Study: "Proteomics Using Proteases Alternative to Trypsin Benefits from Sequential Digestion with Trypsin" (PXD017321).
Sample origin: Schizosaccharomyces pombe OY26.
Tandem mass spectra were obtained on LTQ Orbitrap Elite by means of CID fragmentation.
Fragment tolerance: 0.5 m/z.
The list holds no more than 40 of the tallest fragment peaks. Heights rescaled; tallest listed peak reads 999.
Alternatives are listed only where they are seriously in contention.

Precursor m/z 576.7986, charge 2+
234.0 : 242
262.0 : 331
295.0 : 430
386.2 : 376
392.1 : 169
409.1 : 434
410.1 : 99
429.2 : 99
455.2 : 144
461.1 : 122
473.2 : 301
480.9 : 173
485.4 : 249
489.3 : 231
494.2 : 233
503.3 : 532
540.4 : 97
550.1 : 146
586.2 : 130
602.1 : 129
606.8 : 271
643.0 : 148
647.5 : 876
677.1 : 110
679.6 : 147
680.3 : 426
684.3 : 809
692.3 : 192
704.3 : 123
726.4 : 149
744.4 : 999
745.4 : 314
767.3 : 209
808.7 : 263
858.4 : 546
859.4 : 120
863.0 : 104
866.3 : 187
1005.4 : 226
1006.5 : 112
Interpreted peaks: 295.0 [y2 +FE], 409.1 [y3 +N], 680.3 [y6 +TGI], 767.3 [y7 +S], 866.3 [y8 +V], 386.2 [b4], 473.2 [b5 +S], 744.4 [b8 +TGI], 858.4 [b9 +N], 1005.4 [b10 +F], 503.3 [b10++], 392.1 [y3-NH3], 455.2 [b5-H2O], 726.4 [b8-H2O], 410.1 [y3 M+1], 745.4 [b8 M+1], 859.4 [b9 M+1], 1006.5 [b10 M+1]
Putative peptide: GTKVSTGINFE
Estimated confidence: confident, 99%
PTMs: none
Formula: C50H81N13O18
Monoisotopic mass: 1151.5823 Da
Precursor error: +0.3 ppm
Explained intensity: 52%
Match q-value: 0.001
Organism: Schizosaccharomyces pombe
Precursor neutral mass: 1151.583 Da
Specificity: one end was not made by the enzyme
Order taken from the database: G1-K3, T6-I8